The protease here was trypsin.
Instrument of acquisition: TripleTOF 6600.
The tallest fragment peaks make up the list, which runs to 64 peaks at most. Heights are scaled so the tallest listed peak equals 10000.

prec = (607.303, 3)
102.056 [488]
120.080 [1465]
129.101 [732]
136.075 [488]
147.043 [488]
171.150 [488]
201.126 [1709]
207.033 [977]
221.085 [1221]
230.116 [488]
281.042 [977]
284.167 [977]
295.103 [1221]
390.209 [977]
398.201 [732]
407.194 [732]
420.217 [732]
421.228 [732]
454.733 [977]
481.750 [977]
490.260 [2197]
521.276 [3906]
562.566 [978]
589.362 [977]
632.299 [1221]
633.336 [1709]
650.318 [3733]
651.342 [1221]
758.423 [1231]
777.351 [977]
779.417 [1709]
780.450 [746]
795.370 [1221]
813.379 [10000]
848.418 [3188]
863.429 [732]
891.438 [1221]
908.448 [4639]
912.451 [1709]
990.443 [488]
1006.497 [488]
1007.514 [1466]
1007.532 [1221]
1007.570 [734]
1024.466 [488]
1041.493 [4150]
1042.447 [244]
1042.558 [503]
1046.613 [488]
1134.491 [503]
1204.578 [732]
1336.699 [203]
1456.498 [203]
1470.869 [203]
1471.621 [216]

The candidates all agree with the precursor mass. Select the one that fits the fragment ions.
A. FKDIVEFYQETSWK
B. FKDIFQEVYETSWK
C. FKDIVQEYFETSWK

The peptide is FKDIFQEVYETSWK (B). b and y ions matched to peaks: 3 for A, 13 for B and 3 for C.

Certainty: 99%
Labelled peaks: 102.06 (immonium E) | 120.08 (immonium F) | 136.08 (immonium Y) | 390.21 (b6^2+) | 407.19 (y6^2+) | 420.22 (y3) | 454.73 (b7^2+) | 521.28 (y4) | 632.30 (y5-H2O) | 633.34 (b5-H2O) | 650.32 (y5) | 651.34 (b5) | 779.42 (b6) | 795.37 (y6-H2O) | 813.38 (y6) | 891.44 (b7-NH3) | 908.45 (b7) | 912.45 (y7) | 1007.51 (b8) | 1024.47 (y8-NH3) | 1041.49 (y8)